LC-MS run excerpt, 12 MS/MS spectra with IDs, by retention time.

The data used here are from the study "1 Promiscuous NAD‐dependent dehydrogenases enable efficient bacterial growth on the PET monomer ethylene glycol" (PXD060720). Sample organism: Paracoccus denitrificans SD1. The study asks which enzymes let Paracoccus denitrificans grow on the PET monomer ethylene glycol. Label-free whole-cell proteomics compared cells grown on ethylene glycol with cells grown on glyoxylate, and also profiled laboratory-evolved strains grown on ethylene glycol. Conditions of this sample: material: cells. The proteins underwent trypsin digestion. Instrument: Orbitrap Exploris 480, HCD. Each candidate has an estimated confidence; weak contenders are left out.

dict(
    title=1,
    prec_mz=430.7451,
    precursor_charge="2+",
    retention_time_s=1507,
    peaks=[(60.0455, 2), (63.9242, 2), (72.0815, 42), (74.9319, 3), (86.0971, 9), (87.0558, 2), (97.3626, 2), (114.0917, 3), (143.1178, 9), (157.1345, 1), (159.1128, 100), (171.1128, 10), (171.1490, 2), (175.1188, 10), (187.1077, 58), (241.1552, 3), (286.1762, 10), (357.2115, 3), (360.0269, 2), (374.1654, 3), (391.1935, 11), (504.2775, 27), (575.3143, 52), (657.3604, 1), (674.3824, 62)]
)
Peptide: SVVALSER
Confidence: 0.99
Precursor error: -0.8 ppm; Source protein: ATP-dependent carboxylate-amine ligase domain protein, ATP-grasp (Pden_3552, A1B7X8)
Marked peaks: 60.0455 (a1), 72.0815 (immonium V), 86.0971 (immonium L/I), 143.1178 (internal-VA-28), 159.1128 (a2), 171.1128 (internal-VA), 175.1188 (y1), 187.1077 (b2), 286.1762 (b3), 357.2115 (b4), 374.1654 (y3-17), 391.1935 (y3), 504.2775 (y4), 575.3143 (y5), 657.3604 (y6-17), 674.3824 (y6)

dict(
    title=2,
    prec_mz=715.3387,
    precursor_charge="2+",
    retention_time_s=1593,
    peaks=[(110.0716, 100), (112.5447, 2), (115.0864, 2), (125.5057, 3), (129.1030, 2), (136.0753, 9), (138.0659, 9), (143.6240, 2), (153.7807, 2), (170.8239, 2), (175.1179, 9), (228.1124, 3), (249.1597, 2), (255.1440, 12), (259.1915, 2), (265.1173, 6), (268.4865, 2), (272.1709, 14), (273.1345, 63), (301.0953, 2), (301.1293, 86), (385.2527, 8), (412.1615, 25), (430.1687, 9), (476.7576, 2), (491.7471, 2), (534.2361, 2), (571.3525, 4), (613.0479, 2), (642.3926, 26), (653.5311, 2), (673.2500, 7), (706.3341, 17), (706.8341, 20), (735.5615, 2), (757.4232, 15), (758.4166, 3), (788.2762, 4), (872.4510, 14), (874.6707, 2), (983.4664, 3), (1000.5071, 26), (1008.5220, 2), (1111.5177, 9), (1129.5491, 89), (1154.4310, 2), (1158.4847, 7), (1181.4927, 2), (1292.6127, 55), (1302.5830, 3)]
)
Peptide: HYEQDDASVLPR
Confidence: 0.99
Precursor error: -0.4 ppm; Source protein: Dihydroxy-acid dehydratase (ilvD, A1B673)
Marked peaks: 110.0716 (immonium H), 136.0753 (immonium Y), 175.1179 (y1), 255.1440 (y2-17), 272.1709 (y2), 273.1345 (a2), 301.1293 (b2), 385.2527 (y3), 412.1615 (b3-18), 430.1687 (b3), 491.7471 (y9-18^2), 571.3525 (y5), 642.3926 (y6), 673.2500 (b5), 706.3341 (precursor-18^2), 706.8341 (precursor-17^2), 757.4232 (y7), 788.2762 (b6), 872.4510 (y8), 983.4664 (y9-17), 1000.5071 (y9), 1111.5177 (y10-18), 1129.5491 (y10), 1158.4847 (b10), 1292.6127 (y11)

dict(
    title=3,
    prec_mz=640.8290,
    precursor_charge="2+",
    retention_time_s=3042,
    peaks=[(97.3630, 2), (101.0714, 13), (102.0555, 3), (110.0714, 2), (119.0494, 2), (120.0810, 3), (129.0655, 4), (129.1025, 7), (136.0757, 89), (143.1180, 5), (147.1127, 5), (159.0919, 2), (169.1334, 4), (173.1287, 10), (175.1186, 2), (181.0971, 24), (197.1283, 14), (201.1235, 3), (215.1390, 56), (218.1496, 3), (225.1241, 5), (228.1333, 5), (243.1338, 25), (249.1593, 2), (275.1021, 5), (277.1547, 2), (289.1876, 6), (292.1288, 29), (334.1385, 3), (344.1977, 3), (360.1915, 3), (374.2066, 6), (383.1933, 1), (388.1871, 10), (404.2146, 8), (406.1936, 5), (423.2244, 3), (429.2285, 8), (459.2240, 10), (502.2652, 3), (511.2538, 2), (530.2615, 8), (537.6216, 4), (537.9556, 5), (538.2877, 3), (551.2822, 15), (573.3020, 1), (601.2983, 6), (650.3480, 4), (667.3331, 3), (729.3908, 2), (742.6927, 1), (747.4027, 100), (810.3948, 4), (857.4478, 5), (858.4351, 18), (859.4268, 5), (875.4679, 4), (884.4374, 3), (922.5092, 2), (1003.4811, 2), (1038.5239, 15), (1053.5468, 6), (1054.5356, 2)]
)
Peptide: EIYQPVFDAAK
Confidence: 0.99
Precursor error: -1.1 ppm; Source protein: Proline--tRNA ligase (proS, A1B1L0)
Marked peaks: 101.0714 (immonium Q), 102.0555 (a1), 120.0810 (immonium F), 129.1025 (y1-18), 136.0757 (immonium Y), 147.1127 (y1), 169.1334 (internal-PV-28), 197.1283 (internal-PV), 201.1235 (y2-17), 215.1390 (a2), 218.1496 (y2), 225.1241 (b2-18), 243.1338 (b2), 249.1593 (internal-IY-28), 277.1547 (internal-IY), 289.1876 (y3), 292.1288 (internal-YQ), 334.1385 (internal-FDA), 344.1977 (internal-PVF), 374.2066 (y7^2), 388.1871 (b3-18), 404.2146 (y4), 406.1936 (b3), 429.2285 (y8-18^2), 459.2240 (internal-PVFD), 502.2652 (internal-IYQP), 511.2538 (y9-17^2), 530.2615 (internal-PVFDA), 551.2822 (y5), 601.2983 (internal-PVFDAA), 650.3480 (y6), 729.3908 (y7-18), 747.4027 (y7), 857.4478 (y8-18), 858.4351 (y8-17), 859.4268 (b7-18), 875.4679 (y8), 1038.5239 (y9)

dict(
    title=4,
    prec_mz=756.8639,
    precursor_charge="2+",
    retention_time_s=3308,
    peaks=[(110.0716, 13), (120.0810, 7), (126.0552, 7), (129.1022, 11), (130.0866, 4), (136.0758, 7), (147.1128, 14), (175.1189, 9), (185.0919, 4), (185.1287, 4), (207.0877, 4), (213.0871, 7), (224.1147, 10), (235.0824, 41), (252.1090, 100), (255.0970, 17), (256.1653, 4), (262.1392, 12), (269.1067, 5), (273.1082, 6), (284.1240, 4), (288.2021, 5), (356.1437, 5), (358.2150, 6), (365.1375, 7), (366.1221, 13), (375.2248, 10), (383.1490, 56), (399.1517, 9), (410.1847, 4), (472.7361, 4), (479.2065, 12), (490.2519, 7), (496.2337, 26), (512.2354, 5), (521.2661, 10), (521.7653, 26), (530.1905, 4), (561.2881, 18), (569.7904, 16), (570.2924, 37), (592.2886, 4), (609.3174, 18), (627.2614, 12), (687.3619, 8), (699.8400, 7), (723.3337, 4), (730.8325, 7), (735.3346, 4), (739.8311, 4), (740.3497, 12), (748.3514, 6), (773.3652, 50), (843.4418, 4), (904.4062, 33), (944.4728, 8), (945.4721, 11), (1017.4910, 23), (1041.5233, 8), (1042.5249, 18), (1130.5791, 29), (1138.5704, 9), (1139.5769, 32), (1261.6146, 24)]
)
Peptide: NHMLIMPDADLDK
Confidence: 0.99
Precursor error: +1.3 ppm; Source protein: methylmalonate-semialdehyde dehydrogenase (CoA acylating) (Pden_4479, A1BAJ9)
Marked peaks: 110.0716 (immonium H), 129.1022 (y1-18), 130.0866 (y1-17), 147.1128 (y1), 185.0919 (internal-PD-28), 213.0871 (internal-PD), 224.1147 (a2), 235.0824 (b2-17), 252.1090 (b2), 262.1392 (y2), 269.1067 (internal-HM), 284.1240 (internal-PDA), 358.2150 (internal-MLI), 365.1375 (b3-18), 366.1221 (b3-17), 375.2248 (y3), 383.1490 (b3), 399.1517 (internal-PDAD), 479.2065 (b4-17), 490.2519 (y4), 496.2337 (b4), 512.2354 (b9^2), 561.2881 (y5), 592.2886 (b5-17), 609.3174 (b5), 627.2614 (internal-PDADLD), 699.8400 (y12^2), 723.3337 (b6-17), 748.3514 (precursor-17^2), 773.3652 (y7), 904.4062 (y8), 1017.4910 (y9), 1130.5791 (y10), 1261.6146 (y11)

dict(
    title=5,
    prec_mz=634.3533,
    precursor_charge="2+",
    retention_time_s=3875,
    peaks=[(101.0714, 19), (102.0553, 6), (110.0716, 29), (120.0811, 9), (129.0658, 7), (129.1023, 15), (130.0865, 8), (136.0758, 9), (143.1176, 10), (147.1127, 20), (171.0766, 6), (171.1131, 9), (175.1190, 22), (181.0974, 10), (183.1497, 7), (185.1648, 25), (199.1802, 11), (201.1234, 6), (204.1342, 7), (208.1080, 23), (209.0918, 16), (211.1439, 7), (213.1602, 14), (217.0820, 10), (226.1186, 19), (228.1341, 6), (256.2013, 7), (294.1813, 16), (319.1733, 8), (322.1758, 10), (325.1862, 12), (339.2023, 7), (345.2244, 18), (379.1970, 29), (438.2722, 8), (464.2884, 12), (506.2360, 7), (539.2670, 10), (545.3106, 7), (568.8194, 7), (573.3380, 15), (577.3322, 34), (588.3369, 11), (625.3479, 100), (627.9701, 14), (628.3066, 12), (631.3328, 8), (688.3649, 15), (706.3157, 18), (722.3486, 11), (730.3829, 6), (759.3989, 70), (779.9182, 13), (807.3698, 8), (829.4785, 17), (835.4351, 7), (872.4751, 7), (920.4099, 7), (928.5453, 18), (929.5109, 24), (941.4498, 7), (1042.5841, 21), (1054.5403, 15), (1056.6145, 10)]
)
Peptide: QPLGIADLDAVR
Confidence: 0.99
Precursor error: -0.9 ppm; Source protein: Swt1-like HEPN domain-containing protein (Pden_3679, A1B8A2)
Marked peaks: 101.0714 (a1), 143.1176 (internal-LG-28), 171.1131 (internal-LG), 175.1190 (y1), 183.1497 (internal-PL-28), 208.1080 (b2-18), 209.0918 (b2-17), 211.1439 (internal-PL), 226.1186 (b2), 322.1758 (b3-17), 339.2023 (b3), 345.2244 (y3), 379.1970 (b4-17), 573.3380 (y5), 625.3479 (precursor-18^2), 688.3649 (y6), 759.3989 (y7), 872.4751 (y8), 929.5109 (y9), 1042.5841 (y10)

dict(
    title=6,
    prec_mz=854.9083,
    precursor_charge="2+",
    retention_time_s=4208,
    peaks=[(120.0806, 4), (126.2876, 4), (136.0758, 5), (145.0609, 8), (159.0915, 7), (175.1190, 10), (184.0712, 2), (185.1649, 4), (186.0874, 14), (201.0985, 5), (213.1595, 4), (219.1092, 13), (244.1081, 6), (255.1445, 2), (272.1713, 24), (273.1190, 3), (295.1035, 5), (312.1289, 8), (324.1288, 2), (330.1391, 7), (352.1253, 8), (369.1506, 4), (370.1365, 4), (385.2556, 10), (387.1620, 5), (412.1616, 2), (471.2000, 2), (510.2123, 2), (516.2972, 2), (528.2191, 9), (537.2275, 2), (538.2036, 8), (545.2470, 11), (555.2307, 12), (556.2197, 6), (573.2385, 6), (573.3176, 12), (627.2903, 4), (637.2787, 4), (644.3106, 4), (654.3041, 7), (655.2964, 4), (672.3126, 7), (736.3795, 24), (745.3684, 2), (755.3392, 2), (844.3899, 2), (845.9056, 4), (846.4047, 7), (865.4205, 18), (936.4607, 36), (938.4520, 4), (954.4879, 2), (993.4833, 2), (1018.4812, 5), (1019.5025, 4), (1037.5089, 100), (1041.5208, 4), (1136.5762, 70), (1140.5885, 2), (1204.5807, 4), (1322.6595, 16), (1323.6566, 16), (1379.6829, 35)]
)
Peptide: GSGQGWVTAEYGMLPR
Confidence: 0.99
Precursor error: -1.1 ppm; Source protein: Ribonuclease PH (rph, A1AXY3)
Marked peaks: 136.0758 (immonium Y), 145.0609 (b2), 159.0915 (immonium W), 175.1190 (y1), 184.0712 (b3-18), 186.0874 (internal-GQ), 244.1081 (internal-GW), 255.1445 (y2-17), 272.1713 (y2), 273.1190 (internal-SGQ), 312.1289 (b4-18), 330.1391 (b4), 369.1506 (b5-18), 370.1365 (b5-17), 385.2556 (y3), 387.1620 (b5), 516.2972 (y4), 545.2470 (a6), 555.2307 (b6-18), 556.2197 (b6-17), 573.2385 (b6), 573.3176 (y5), 644.3106 (a7), 654.3041 (b7-18), 672.3126 (b7), 736.3795 (y6), 745.3684 (y13-18^2), 755.3392 (b8-18), 844.3899 (b9), 845.9056 (precursor-18^2), 846.4047 (precursor-17^2), 865.4205 (y7), 936.4607 (y8), 1019.5025 (y9-18), 1037.5089 (y9), 1136.5762 (y10), 1322.6595 (y11), 1323.6566 (y11+i), 1379.6829 (y12)

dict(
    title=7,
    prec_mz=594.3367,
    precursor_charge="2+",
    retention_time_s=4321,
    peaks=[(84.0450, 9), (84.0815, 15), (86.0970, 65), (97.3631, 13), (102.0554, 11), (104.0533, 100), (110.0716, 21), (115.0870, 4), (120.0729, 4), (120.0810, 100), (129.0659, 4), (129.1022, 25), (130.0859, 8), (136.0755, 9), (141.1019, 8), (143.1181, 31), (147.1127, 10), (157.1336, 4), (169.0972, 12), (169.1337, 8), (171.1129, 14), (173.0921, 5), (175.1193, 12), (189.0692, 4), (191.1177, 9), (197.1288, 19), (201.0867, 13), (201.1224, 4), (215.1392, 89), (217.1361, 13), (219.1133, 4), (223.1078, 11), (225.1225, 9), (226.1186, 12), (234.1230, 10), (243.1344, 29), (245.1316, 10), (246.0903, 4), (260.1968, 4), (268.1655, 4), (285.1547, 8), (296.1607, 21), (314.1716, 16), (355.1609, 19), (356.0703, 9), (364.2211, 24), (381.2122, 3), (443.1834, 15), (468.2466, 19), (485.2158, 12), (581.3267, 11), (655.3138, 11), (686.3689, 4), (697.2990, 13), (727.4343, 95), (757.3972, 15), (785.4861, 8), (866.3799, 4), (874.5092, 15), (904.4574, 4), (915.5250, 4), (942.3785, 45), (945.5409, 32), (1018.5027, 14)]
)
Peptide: EIAFPQELIK
Confidence: 0.99
Precursor error: -0.8 ppm; Source protein: Membrane fusion protein (MFP) family protein (Pden_2037, A1B3N5)
Marked peaks: 84.0450 (immonium E-18), 84.0815 (immonium K-17), 86.0970 (immonium L/I), 102.0554 (a1), 120.0810 (immonium F), 129.1022 (y1-18), 130.0859 (y1-17), 147.1127 (y1), 191.1177 (internal-AF-28), 215.1392 (a2), 219.1133 (internal-AF), 225.1225 (b2-18), 226.1186 (internal-PQ), 243.1344 (b2), 260.1968 (y2), 296.1607 (b3-18), 314.1716 (b3), 355.1609 (internal-PQE), 364.2211 (y6^2), 468.2466 (internal-PQEL), 581.3267 (internal-PQELI), 727.4343 (y6), 874.5092 (y7), 945.5409 (y8)
Probably co-isolated: AVNFGTAFSFK/2 at m/z 594.81, with 171.1129 (b2), 285.1547 (b3), 381.2122 (y3), 904.4574 (y8), 1018.5027 (y9)

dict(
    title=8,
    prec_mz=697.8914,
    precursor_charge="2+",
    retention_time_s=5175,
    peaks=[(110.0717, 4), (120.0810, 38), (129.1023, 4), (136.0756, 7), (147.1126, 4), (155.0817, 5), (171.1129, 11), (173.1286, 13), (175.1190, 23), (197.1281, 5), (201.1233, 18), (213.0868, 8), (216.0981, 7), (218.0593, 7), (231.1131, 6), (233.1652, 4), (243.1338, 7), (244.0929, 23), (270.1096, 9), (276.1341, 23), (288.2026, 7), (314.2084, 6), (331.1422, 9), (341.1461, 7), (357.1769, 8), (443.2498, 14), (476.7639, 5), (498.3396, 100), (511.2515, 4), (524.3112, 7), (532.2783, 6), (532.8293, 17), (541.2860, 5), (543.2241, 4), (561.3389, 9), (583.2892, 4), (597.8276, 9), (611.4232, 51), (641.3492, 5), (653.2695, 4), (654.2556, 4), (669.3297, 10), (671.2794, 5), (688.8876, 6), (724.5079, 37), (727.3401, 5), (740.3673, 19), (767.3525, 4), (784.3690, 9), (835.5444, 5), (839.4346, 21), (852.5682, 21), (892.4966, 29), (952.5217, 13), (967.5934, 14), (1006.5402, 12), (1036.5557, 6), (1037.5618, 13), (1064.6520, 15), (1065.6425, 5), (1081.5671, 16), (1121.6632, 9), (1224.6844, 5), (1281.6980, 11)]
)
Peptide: IGCGPDQLLPIIR
Confidence: 0.90
Source protein: DUF4910 domain-containing protein (Pden_0089, A1AY62)
Marked peaks: 155.0817 (internal-GP), 171.1129 (b2), 175.1190 (y1), 213.0868 (internal-PD), 216.0981 (internal-DQ-28), 218.0593 (internal-GCG), 244.0929 (internal-DQ), 270.1096 (internal-GPD), 288.2026 (y2), 331.1422 (b4), 341.1461 (internal-PDQ), 357.1769 (internal-DQL), 498.3396 (y4), 524.3112 (y9-17^2), 532.8293 (y9^2), 543.2241 (b6), 561.3389 (y10^2), 611.4232 (y5), 641.3492 (y12^2), 653.2695 (b7-18), 654.2556 (b7-17), 671.2794 (b7), 688.8876 (precursor-18^2), 724.5079 (y6), 784.3690 (b8), 835.5444 (y7-17), 852.5682 (y7), 967.5934 (y8), 1064.6520 (y9), 1121.6632 (y10), 1224.6844 (y11), 1281.6980 (y12)
Probably co-isolated: SLIEIVAHDIER/2 at m/z 697.88, with 201.1233 (b2), 314.2084 (b3), 443.2498 (b4), 669.3297 (y5), 740.3673 (y6), 839.4346 (y7), 952.5217 (y8), 1081.5671 (y9)

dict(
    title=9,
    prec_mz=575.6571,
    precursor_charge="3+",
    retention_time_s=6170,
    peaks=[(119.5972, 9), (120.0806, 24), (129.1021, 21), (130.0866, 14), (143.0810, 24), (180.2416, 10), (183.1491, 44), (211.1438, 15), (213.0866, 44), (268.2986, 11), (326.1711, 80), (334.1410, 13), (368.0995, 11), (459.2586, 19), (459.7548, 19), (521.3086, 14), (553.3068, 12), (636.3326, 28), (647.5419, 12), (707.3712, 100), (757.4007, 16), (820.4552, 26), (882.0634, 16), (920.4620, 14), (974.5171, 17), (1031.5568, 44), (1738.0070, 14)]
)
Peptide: AALPDLLGGPIADFVQK
Confidence: 0.99
Precursor error: -0.8 ppm; Source protein: Helicase domain protein (Pden_1526, A1B282)
Marked peaks: 120.0806 (immonium F), 129.1021 (y1-18), 130.0866 (y1-17), 143.0810 (b2), 183.1491 (internal-LP-28), 211.1438 (internal-LP), 213.0866 (internal-PD), 326.1711 (internal-LPD), 334.1410 (internal-ADF), 459.2586 (y8^2), 521.3086 (y4), 636.3326 (y5), 707.3712 (y6), 820.4552 (y7), 974.5171 (y9), 1031.5568 (y10)

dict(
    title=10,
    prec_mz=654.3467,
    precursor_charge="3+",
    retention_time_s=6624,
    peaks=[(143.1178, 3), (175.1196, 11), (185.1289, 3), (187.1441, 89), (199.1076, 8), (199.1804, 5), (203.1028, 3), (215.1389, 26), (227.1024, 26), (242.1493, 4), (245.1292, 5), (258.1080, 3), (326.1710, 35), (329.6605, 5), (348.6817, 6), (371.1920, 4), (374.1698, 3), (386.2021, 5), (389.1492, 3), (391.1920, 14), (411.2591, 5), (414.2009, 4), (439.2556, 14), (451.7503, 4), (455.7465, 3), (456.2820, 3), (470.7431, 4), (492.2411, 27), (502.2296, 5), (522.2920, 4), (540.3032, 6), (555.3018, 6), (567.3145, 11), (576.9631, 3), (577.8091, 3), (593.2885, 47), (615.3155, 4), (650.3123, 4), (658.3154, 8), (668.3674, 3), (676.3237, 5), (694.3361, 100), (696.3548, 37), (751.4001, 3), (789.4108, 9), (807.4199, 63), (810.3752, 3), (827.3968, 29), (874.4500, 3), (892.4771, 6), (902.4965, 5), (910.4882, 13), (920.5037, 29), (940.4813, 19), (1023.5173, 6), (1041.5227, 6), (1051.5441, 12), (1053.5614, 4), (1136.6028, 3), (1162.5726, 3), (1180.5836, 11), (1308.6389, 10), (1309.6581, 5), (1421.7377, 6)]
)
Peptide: TLPEVIQEMLLTTTSER
Confidence: 0.99
Precursor error: -0.2 ppm; Source protein: Sulfate adenylyltransferase subunit 2 (cysD, A1BAB5)
Marked peaks: 175.1196 (y1), 187.1441 (a2), 199.1076 (internal-PE-28), 203.1028 (internal-TT), 215.1389 (b2), 227.1024 (internal-PE), 242.1493 (internal-IQ), 245.1292 (internal-ML), 258.1080 (internal-QE), 326.1710 (internal-PEV), 371.1920 (internal-IQE), 374.1698 (y3-17), 389.1492 (internal-QEM), 391.1920 (y3), 439.2556 (internal-LPEV), 451.7503 (y8-18^2), 492.2411 (y4), 502.2296 (internal-IQEM), 522.2920 (b5-18), 540.3032 (b5), 567.3145 (internal-PEVIQ), 593.2885 (y5), 676.3237 (y6-18), 694.3361 (y6), 696.3548 (internal-PEVIQE), 789.4108 (y7-18), 807.4199 (y7), 892.4771 (b8-18), 902.4965 (y8-18), 910.4882 (b8), 920.5037 (y8), 1023.5173 (b9-18), 1041.5227 (b9), 1051.5441 (y9), 1136.6028 (b10-18), 1162.5726 (y10-18), 1180.5836 (y10), 1308.6389 (y11), 1421.7377 (y12)

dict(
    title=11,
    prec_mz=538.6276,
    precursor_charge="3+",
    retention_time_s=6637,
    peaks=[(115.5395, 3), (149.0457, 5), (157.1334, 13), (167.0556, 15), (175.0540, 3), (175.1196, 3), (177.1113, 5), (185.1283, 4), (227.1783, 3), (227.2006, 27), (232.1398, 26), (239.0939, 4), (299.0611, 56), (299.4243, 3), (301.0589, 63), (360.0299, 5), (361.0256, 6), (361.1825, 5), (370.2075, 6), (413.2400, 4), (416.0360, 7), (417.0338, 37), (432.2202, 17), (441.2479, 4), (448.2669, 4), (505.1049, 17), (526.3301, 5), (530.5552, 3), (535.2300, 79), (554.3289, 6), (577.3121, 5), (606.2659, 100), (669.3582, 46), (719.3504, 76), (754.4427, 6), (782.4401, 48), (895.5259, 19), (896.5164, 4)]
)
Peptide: LGAQALDLILACAEGR
Confidence: 0.90
Source protein: Phosphoribosylamine--glycine ligase (purD, A1B9A1)
Marked peaks: 157.1334 (internal-AL-28), 175.0540 (internal-AC), 175.1196 (y1), 185.1283 (internal-AL), 232.1398 (y2), 361.1825 (y3), 370.2075 (b4), 413.2400 (internal-ALDL), 432.2202 (y4), 441.2479 (b5), 535.2300 (y5), 554.3289 (b6), 606.2659 (y6), 669.3582 (b7), 719.3504 (y7), 754.4427 (a8), 782.4401 (b8), 895.5259 (b9)

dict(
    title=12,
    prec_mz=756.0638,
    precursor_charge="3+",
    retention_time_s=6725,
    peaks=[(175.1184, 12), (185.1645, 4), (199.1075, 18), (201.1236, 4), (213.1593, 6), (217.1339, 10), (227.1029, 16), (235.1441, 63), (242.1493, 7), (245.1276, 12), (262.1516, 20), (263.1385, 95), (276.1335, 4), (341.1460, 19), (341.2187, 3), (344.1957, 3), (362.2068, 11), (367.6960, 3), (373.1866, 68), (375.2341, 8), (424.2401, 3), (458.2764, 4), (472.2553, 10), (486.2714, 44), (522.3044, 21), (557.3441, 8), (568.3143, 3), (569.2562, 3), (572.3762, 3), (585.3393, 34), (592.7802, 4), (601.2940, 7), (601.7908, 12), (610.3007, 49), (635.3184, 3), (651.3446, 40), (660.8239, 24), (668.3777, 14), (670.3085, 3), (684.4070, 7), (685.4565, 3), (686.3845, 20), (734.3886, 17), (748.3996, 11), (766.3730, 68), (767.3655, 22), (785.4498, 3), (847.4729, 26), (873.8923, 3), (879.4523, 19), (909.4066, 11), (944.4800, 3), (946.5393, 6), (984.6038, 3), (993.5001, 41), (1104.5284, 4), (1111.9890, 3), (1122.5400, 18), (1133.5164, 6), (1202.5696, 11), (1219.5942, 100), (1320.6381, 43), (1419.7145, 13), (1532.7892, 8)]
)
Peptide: VYVPFQLVTPENLDEFLSR
Confidence: 0.99
Precursor error: +0.6 ppm; Source protein: Monosaccharide ABC transporter substrate-binding protein, CUT2 family (Pden_1684, A1B2N7)
Marked peaks: 175.1184 (y1), 185.1645 (internal-LV-28), 199.1075 (internal-TP), 201.1236 (internal-VT), 213.1593 (internal-LV), 227.1029 (internal-PE), 235.1441 (a2), 242.1493 (internal-QL), 245.1276 (b2-18), 262.1516 (y2), 263.1385 (b2), 276.1335 (internal-FQ), 341.1460 (internal-PEN), 341.2187 (internal-QLV), 344.1957 (b3-18), 362.2068 (b3), 373.1866 (internal-PFQ), 375.2341 (y3), 472.2553 (internal-VPFQ), 486.2714 (internal-PFQL), 522.3044 (y4), 569.2562 (internal-PENLD), 585.3393 (internal-PFQLV), 601.2940 (y10-18^2), 601.7908 (y10-17^2), 610.3007 (y10^2), 651.3446 (y5), 660.8239 (y11^2), 686.3845 (internal-PFQLVT), 734.3886 (b6), 766.3730 (y6), 847.4729 (b7), 879.4523 (y7), 944.4800 (y16-17^2), 946.5393 (b8), 993.5001 (y8), 1104.5284 (y9-18), 1122.5400 (y9), 1202.5696 (y10-17), 1219.5942 (y10), 1320.6381 (y11), 1419.7145 (y12), 1532.7892 (y13)